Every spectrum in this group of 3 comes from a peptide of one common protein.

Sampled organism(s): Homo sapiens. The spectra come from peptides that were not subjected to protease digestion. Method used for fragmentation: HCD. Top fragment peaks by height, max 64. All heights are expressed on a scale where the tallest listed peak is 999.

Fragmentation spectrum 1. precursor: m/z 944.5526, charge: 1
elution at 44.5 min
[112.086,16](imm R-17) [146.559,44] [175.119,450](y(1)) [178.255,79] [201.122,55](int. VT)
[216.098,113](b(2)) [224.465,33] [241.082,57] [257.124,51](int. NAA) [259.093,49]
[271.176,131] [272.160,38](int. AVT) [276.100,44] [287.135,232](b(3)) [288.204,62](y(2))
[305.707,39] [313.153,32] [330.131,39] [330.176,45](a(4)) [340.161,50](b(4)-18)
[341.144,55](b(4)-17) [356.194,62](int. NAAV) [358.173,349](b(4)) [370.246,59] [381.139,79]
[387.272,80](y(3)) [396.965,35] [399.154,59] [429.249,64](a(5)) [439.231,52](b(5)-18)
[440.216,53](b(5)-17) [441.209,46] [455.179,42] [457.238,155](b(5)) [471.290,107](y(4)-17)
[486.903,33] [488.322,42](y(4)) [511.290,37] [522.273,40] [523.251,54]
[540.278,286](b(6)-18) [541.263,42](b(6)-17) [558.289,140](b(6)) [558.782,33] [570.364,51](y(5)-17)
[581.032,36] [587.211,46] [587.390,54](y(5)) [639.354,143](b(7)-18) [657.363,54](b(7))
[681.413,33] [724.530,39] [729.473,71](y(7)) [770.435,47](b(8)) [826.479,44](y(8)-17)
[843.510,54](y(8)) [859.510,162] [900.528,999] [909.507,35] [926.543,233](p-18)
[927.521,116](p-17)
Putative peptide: TNAAVTVLR - 0.99

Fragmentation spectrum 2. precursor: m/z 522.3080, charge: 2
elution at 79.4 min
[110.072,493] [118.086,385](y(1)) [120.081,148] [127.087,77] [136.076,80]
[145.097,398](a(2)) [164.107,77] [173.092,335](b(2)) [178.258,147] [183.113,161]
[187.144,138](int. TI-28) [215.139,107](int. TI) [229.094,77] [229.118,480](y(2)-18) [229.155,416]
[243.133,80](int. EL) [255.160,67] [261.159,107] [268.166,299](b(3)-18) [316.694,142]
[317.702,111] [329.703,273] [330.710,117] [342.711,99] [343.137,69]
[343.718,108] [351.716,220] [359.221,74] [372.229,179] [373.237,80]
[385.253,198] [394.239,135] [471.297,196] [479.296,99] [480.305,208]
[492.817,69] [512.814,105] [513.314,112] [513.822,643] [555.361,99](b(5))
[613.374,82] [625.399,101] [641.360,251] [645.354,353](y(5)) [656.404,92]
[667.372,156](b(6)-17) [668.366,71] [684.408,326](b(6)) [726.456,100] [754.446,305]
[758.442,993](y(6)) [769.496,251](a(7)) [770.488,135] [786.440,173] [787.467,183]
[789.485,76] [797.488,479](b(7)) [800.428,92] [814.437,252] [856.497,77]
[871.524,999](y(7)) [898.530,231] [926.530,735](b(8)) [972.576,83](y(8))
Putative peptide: ATILRELEV - 0.99

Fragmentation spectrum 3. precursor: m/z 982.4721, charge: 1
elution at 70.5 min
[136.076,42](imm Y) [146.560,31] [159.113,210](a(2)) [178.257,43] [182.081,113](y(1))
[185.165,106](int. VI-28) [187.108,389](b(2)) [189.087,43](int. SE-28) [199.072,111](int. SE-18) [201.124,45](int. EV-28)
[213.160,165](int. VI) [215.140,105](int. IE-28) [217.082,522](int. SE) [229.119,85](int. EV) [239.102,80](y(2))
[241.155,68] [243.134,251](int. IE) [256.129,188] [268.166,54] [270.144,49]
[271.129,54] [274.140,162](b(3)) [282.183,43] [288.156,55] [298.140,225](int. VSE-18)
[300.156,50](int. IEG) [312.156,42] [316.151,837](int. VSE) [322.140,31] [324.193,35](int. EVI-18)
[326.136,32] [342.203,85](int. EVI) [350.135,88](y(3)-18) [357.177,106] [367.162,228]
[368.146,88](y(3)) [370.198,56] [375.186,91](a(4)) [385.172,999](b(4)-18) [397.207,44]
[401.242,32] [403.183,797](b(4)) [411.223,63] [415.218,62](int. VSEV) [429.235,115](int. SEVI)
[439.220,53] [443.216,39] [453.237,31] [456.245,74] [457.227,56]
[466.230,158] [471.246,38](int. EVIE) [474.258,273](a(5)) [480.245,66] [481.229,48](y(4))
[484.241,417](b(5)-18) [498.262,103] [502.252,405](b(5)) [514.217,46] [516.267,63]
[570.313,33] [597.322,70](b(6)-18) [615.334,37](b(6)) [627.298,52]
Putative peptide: SVSEVIEGY - 0.99

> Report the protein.
T-complex protein 1 subunit theta (CCT8, P50990).

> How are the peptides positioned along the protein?
ATILRELEV (70-78), SVSEVIEGY (124-132), TNAAVTVLR (512-520).

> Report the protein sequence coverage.
Coverage 5% (27/548 residues).